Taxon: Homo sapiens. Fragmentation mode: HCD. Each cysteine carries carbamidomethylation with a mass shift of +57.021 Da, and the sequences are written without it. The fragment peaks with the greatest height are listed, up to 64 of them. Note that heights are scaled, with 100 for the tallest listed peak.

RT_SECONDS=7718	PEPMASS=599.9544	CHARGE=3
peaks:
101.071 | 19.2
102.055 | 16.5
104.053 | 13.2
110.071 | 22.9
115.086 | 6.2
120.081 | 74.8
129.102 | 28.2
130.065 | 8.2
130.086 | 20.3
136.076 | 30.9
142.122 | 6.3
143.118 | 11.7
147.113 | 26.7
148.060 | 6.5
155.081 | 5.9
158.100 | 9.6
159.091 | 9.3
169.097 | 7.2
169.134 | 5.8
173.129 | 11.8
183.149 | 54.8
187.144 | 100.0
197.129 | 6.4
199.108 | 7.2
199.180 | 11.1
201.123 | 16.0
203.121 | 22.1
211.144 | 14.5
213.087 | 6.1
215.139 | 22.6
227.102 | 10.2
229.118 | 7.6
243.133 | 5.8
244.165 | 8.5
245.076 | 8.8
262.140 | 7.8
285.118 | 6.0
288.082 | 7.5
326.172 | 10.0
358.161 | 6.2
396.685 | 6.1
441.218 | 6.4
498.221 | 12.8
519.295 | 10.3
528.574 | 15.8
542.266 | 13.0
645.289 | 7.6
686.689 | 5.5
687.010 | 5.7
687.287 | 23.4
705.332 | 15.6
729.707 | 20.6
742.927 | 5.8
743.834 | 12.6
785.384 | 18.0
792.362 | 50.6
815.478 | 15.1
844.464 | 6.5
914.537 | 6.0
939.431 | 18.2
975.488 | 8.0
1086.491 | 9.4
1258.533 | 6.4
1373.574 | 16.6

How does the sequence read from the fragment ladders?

Precursor m/z 599.9544 at 3+ works out to 1796.841 Da neutral mass.

y fragments, read from the C-terminus, starting with one water and one proton (19.018):
y1 148.060: +129.042 = E
y2 285.118: +137.058 = H
y3 441.218: +156.100 = R
y4 542.266: +101.048 = T
y5 705.332: +163.066 = Y
y6 792.362: +87.030 = S
y7 939.431: +147.069 = F
y8 1086.491: +147.060 = F
y10 1258.533: +172.042 = a gap consistent with D + G
y11 1373.574: +115.041 = D
From the last y ion to the intact peptide (MH+): 424.27 = an unassigned stretch

Putting the steps together: (424.27 Da)D(172.042 Da)FFSYTRHE. This is not a full sequence.

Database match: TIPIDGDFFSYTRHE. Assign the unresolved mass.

Gap 424.27 -> TIPI (424.269)
Gap 172.042 -> GD (172.048)
The whole peptide comes to 1796.837 Da, against 1796.841 measured.

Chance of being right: 0.99
What each peak is:
102.055 → immonium E
110.071 → immonium H
120.081 → immonium F
136.076 → immonium Y
148.060 → y1
183.149 → internal-IP-CO
187.144 → a2
197.129 → b2-H2O
201.123 → internal-ID-CO
211.144 → internal-IP
215.139 → b2
229.118 → internal-ID
285.118 → y2
288.082 → internal-DGD
326.172 → internal-PID
396.685 → y6^2
441.218 → y3
498.221 → internal-PIDGD
528.574 → y13^3
542.266 → y4
645.289 → internal-PIDGDF
687.287 → y11^2
705.332 → y5
743.834 → y12^2
792.362 → y6
939.431 → y7
1086.491 → y8
1258.533 → y10
1373.574 → y11